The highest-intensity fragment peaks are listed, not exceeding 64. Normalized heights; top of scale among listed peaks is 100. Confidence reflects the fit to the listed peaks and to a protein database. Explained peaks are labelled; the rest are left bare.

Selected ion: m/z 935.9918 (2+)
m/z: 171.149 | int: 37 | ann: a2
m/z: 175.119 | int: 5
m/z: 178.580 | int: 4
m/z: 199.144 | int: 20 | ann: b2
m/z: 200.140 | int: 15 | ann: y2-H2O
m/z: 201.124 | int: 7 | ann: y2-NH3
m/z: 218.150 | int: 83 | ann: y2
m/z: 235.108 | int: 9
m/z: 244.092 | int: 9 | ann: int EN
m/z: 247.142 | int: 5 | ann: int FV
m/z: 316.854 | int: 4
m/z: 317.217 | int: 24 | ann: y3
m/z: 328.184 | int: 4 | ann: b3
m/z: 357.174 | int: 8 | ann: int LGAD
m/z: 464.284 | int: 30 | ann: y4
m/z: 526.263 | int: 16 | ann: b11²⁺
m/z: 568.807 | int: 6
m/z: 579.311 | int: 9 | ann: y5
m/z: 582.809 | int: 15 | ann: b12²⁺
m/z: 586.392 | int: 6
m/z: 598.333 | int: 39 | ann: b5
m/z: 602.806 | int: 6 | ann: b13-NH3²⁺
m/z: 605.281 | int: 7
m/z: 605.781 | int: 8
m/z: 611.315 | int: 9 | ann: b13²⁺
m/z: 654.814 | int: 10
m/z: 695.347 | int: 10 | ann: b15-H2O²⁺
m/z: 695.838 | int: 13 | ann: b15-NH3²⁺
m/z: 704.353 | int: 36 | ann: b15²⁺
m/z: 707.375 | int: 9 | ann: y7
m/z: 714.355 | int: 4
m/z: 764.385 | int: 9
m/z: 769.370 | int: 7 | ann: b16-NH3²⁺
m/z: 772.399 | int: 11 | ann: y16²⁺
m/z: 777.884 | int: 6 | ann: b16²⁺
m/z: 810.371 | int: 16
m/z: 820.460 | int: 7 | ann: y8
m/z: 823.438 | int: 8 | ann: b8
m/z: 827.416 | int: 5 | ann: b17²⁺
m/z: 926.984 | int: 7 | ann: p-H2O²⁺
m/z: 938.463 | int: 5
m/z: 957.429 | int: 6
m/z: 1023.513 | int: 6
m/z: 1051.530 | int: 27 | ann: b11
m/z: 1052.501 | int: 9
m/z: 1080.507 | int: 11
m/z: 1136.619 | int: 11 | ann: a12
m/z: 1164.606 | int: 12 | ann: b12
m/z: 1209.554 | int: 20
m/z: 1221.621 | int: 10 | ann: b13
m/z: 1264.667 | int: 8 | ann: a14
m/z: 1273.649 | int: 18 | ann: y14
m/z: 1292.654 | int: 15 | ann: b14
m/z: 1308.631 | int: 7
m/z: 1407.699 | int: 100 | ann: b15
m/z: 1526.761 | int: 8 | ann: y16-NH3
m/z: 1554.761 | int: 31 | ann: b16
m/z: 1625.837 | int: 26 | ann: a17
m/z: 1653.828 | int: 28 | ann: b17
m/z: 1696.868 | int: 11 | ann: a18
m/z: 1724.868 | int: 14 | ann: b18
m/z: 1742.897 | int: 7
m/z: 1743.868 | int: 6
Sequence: VVENRPGAGGNLGADFVAK
Assignment confidence: almost certain
Not ruled out: n/a
Modified residues: none
Formula: C81H131N25O26
Precursor error: -0.4 ppm
Backbone bonds with an ion: 12 of 18
Precursor neutral mass: 1869.969 Da
Residues the ladder does not order: N4-R5, P6-A8, G9-N11

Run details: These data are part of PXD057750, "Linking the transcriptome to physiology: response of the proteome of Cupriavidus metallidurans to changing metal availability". In terms of species, the sample is from Cupriavidus metallidurans CH34. Conditions of this sample: medium: Tris-buffered mineral salt medium with sodium gluconate. Enzymatic digestion was performed using trypsin. MS/MS on Orbitrap Exploris 480, fragmentation by HCD.